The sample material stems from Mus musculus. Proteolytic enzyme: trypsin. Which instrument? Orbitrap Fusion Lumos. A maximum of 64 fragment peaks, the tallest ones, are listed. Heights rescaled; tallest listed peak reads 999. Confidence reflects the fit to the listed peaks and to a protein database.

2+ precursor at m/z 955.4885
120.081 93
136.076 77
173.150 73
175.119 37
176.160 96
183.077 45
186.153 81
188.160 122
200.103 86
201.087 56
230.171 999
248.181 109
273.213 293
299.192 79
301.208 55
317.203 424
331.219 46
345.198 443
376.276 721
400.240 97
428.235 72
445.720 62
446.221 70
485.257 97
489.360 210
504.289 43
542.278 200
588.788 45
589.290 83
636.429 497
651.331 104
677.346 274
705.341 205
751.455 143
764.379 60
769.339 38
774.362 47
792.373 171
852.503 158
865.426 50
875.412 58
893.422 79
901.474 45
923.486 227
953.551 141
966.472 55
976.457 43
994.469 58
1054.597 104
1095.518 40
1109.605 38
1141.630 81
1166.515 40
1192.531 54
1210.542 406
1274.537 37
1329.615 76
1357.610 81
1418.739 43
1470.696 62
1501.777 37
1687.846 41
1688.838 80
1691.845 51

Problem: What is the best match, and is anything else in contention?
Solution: (tmt)-DM(ox)GGYSTTTDFIK(tmt) [near certain]

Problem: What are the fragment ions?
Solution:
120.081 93 immonium F
136.076 77 immonium Y
173.150 73 ?
175.119 37 ?
176.160 96 ?
183.077 45 ?
186.153 81 ?
188.160 122 ?
200.103 86 ?
201.087 56 ?
230.171 999 tag ion
248.181 109 ?
273.213 293 ?
299.192 79 ?
301.208 55 ?
317.203 424 a1
331.219 46 ?
345.198 443 b1
376.276 721 y1
400.240 97 ?
428.235 72 b2-CH4SO
445.720 62 ?
446.221 70 ?
485.257 97 b3-CH4SO
489.360 210 y2
504.289 43 ?
542.278 200 b4-CH4SO
588.788 45 ?
589.290 83 ?
636.429 497 y3
651.331 104 ?
677.346 274 ?
705.341 205 b5-CH4SO
751.455 143 y4
764.379 60 ?
769.339 38 b5
774.362 47 ?
792.373 171 b6-CH4SO
852.503 158 y5
865.426 50 ?
875.412 58 ?
893.422 79 b7-CH4SO
901.474 45 ?
923.486 227 parent-CH4SO^2
953.551 141 y6
966.472 55 ?
976.457 43 ?
994.469 58 b8-CH4SO
1054.597 104 y7
1095.518 40 b9-CH4SO
1109.605 38 ?
1141.630 81 y8
1166.515 40 ?
1192.531 54 ?
1210.542 406 b10-CH4SO
1274.537 37 b10
1329.615 76 ?
1357.610 81 b11-CH4SO
1418.739 43 y11
1470.696 62 b12-CH4SO
1501.777 37 y12-CH4SO
1687.846 41 ?
1688.838 80 ?
1691.845 51 ?

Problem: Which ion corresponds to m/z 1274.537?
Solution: The peak at m/z 1274.537 comes from b10, that is, the first 10 residues (DMGGYSTTTD), charge 1+.